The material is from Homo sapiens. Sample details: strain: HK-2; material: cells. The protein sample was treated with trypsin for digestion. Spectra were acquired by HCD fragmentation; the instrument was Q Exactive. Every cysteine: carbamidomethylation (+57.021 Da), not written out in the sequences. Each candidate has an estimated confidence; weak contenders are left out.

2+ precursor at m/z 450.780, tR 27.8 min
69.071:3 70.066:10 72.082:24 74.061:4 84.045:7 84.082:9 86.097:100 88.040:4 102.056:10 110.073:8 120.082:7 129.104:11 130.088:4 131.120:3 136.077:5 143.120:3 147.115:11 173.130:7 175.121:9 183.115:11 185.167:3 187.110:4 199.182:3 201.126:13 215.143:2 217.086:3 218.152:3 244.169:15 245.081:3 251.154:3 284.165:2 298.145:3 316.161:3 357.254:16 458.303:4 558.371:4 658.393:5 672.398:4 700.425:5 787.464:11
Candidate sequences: {"LSTIEPLK": "45%", "ISTLEPLK": "45%"}
Precursor neutral mass: 899.545 Da
Assignments under the best match: {"imm(P)": 70.066, "imm(T)": 74.061, "imm(E-H2O)": 84.045, "imm(K-NH3)": 84.082, "imm(L/I)": 86.097, "imm(E)": 102.056, "y1-H2O": 129.104, "y1-NH3": 130.088, "y1": 147.115, "a2": 173.130, "b2-H2O": 183.115, "b2": 201.126, "internal-TI": 215.143, "b3-H2O": 284.165, "y3": 357.254, "y6": 700.425, "y7": 787.464}